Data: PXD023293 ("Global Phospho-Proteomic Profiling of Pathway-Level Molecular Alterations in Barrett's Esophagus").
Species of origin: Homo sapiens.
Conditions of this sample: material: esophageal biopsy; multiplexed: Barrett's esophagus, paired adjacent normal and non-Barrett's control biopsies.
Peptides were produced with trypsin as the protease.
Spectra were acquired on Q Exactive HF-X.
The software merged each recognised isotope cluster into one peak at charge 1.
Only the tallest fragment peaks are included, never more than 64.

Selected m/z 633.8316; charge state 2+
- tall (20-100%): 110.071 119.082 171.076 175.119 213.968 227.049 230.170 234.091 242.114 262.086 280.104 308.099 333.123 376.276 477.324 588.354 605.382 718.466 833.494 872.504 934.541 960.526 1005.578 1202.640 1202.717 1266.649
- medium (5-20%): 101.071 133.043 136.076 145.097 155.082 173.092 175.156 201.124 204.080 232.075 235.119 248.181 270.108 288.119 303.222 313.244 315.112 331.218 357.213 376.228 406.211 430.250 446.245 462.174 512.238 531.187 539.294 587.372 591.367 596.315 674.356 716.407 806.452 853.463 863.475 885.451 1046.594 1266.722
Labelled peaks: 376.276 [y1]; 477.324 [y2]; 605.382 [y3]; 718.466 [y4]; 833.494 [y5]; 934.541 [y6]; 1005.578 [y7]; 262.086 [b2]; 333.123 [b3]; 587.372 [y3-H2O]; 588.354 [y3-NH3]; 315.112 [b3-H2O]; 531.187 [b5-H2O]; 234.091 [a2]; 1266.649 [precursor]; 270.108 [internal ATD-H2O]; 288.119 [internal ATD]; 101.071 [imm(Q)]; 133.043 [imm(C(cam))]; 230.170 [intact tag]
Proposed sequence: TC(cam)ATDLQTK(tmt) 99%
Molecular formula: C49[13C]4H92N13[15N]O19S; Matched intensity: 46%; Backbone bonds with an ion: 7 of 8; Neutral mass: 1265.649 Da; Residues the ladder does not order: T1-C2